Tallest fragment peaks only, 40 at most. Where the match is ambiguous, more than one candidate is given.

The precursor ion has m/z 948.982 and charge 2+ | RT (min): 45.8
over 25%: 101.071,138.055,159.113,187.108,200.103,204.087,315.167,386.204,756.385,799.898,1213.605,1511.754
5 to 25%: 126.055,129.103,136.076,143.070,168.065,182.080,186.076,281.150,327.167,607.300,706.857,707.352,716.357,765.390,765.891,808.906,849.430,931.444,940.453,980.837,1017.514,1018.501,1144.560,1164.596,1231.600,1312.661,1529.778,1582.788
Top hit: SVQAPSYGARPVSSAASVY
Confidence in the match: fairly high, 90%
Molecular formula: C83H129N23O28 | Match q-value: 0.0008 | Taxon: Homo sapiens | Measured neutral mass: 1895.949 Da
Ion assignments: y1 182.080, y2 281.150, y12 1164.596, y15 1511.754, y15++ 756.385, y16 1582.788, b2 187.108, b3 315.167, b4 386.204, b10 1017.514, b16 1529.778, b16++ 765.390, b17++ 808.906, b17-H2O++ 799.898, b18-H2O++ 849.430, a2 159.113, QA internal 200.103, Imm-Q 101.071, Imm-Y 136.076, b16++ 13C 765.891

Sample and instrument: Biological source: Homo sapiens. Sample conditions: genotype: wild type. The workflow contained no protease digestion step. Source instrument: Orbitrap Exploris 480.